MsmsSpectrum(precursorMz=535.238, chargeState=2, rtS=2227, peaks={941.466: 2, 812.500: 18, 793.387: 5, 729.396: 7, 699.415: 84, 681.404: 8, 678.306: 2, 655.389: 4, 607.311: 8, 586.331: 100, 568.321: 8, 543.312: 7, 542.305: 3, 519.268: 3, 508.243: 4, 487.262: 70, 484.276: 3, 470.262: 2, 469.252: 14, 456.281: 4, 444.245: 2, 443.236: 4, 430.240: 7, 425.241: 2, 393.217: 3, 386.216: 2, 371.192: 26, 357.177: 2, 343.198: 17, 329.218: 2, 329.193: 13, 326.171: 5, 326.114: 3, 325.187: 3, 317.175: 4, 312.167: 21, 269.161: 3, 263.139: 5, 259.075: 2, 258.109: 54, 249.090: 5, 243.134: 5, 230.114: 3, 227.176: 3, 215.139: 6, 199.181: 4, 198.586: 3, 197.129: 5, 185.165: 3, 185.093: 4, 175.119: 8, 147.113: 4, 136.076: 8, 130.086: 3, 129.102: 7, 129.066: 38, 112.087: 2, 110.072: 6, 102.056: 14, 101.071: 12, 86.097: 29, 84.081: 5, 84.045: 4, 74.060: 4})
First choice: M[Oxidation]EWVDM[Oxidation]VK (confidence 0.90)
Mods: oxidation on M1 and oxidation on M6 | Molecular formula: C46H72N10O15S2 | Theoretical neutral mass: 1068.4620 Da | Measured neutral mass: 1068.461 Da | Residues whose order the peaks leave open: M1-E2, M6-V7
Assigned peaks: 147.113 y(1) | 393.217 y(3) | 508.243 y(4) | 607.311 y(5) | 793.387 y(6) | 129.102 y(1)-H2O | 130.086 y(1)-NH3 | 329.218 y(3)-CH4SO | 444.245 y(4)-CH4SO | 543.312 y(5)-CH4SO | 729.396 y(6)-CH4SO | 259.075 b(2)-H2O | 249.090 a(2) | 84.045 imm. E-H2O | 84.081 imm. K-NH3 | 102.056 imm. E
Likely co-fragmented peptide: GAEIIVGTPGR, 2+, precursor 535.30. Ions: 129.066 b(2) | 175.119 y(1) | 258.109 b(3) | 329.193 y(3) | 371.192 b(4) | 430.240 y(4) | 484.276 b(5) | 487.262 y(5) | 586.331 y(6) | 699.415 y(7) | 812.500 y(8)

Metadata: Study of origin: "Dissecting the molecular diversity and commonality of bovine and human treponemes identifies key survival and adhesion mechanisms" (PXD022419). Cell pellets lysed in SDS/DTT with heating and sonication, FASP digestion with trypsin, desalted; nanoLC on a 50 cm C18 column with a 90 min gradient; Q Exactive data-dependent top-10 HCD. Cleaved with trypsin. MS instrument: Q Exactive.